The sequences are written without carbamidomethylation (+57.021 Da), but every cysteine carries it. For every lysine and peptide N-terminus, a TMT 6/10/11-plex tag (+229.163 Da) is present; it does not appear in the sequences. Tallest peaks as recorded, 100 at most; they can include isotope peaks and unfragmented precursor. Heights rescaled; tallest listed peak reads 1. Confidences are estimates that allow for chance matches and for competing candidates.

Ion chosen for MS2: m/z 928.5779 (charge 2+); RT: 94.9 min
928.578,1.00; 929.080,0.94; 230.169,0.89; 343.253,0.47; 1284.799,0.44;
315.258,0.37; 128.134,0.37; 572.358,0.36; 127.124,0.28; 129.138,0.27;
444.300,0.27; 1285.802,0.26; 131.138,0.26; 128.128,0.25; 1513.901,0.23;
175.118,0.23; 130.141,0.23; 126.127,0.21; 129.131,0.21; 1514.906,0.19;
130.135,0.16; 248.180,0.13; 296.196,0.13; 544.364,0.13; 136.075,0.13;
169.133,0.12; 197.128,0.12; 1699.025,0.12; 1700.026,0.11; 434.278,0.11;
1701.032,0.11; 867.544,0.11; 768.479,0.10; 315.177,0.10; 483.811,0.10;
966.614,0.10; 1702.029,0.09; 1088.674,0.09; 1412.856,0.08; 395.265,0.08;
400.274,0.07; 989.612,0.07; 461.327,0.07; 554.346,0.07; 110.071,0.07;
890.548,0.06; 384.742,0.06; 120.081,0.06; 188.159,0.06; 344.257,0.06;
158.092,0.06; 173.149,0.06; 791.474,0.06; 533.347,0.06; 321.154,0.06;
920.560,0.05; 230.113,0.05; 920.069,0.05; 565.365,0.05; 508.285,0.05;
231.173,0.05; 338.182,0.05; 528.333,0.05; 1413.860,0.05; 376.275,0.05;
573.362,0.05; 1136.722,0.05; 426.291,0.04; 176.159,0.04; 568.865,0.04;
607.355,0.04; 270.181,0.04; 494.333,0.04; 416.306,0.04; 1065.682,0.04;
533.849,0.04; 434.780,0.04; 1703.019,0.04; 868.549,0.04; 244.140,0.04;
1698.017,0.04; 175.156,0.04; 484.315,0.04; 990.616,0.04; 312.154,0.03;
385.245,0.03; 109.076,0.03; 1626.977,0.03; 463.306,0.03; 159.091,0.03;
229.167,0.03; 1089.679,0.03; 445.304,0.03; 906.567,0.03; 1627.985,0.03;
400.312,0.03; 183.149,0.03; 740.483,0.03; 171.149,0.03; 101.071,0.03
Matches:
1. ITQPVVVVAIVGLYR | 99%
Modifications: only the fixed ones
Formula: C85[13C]4H151N20[15N]O21
Calculated monoisotopic mass: 1855.1498 Da
Mass error: -4.6 ppm
Order taken from the database: P4-V5, G12-L13
Fragment matches:
* 101.071 = Q immonium
* 126.127 = reporter
* 127.124 = reporter
* 128.128 = reporter
* 128.134 = reporter
* 129.131 = reporter
* 129.138 = reporter
* 130.135 = reporter
* 130.141 = reporter
* 131.138 = reporter
* 136.075 = Y immonium
* 158.092 = y1-NH3
* 169.133 = int PV-CO
* 175.118 = y1
* 197.128 = int PV
* 230.113 = int TQ
* 230.169 = intact tag
* 231.173 = intact tag iso1
* 270.181 = int VVA
* 296.196 = int PVV
* 315.258 = a1
* 321.154 = y2-NH3
* 338.182 = y2
* 343.253 = b1
* 344.257 = b1 iso1
* 395.265 = int PVVV
* 416.306 = a2
* 426.291 = b2-H2O
* 444.300 = b2
* 445.304 = b2 iso1
* 494.333 = int PVVVV
* 508.285 = y4
* 544.364 = a3
* 554.346 = b3-H2O
* 565.365 = int PVVVVA
* 572.358 = b3
* 573.362 = b3 iso1
* 607.355 = y5
* 740.483 = a5
* 768.479 = b5
* 791.474 = y7
* 867.544 = b6
* 868.549 = b6 iso1
* 890.548 = y8
* 920.069 = precursor-NH3 2+
* 928.578 = precursor 2+
* 929.080 = precursor 2+ iso1
* 966.614 = b7
* 989.612 = y9
* 990.616 = y9 iso1
* 1065.682 = b8
* 1088.674 = y10
* 1089.679 = y10 iso1
* 1136.722 = b9
* 1284.799 = y12
* 1285.802 = y12 iso1
* 1412.856 = y13
* 1413.860 = y13 iso1
* 1513.901 = y14
* 1514.906 = y14 iso1

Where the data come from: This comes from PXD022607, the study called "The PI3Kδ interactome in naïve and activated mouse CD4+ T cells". organism=Mus musculus. The proteins had been digested by trypsin. The instrument was Q Exactive Plus, and the fragmentation method was HCD.